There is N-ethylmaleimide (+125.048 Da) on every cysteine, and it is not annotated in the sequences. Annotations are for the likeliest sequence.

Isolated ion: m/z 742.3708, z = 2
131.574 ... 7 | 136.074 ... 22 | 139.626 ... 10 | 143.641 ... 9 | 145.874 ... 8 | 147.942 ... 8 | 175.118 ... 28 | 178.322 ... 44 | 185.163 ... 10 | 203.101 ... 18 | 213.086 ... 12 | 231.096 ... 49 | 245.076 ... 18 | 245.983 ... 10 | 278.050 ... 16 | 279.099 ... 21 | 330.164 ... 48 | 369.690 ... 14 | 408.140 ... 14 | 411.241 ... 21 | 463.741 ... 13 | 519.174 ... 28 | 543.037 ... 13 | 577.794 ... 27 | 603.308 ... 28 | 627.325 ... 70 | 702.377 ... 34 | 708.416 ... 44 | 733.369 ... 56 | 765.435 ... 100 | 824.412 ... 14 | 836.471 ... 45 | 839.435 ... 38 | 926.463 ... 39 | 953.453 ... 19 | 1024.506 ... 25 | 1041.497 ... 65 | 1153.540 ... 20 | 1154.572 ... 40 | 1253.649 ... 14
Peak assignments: y1 at 175.118 | y5 at 603.308 | y6 at 702.377 | y7 at 839.435 | y8 at 926.463 | y8++ at 463.741 | y9 at 1041.497 | y10 at 1154.572 | y10++ at 577.794 | y11 at 1253.649 | y11++ at 627.325 | b2 at 231.096 | b3 at 330.164 | b2-H2O at 213.086 | a2 at 203.101 | parent-H2O++ at 733.369 | int. DE at 245.076
Ranked matches: {"TEVLDSHVDEAIR": "secure, 99%"}
Matched intensity: 54%
Stretches of unproven order: T1-E2, D9-I12

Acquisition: Organisms in this study: Yarrowia lipolytica and Rhodotorula toruloides. Sample details: strain: IFO0880; material: cells; method: label-free data-dependent acquisition, Orbitrap Fusion Lumos. The sample was digested using trypsin. How were the ions fragmented? By HCD.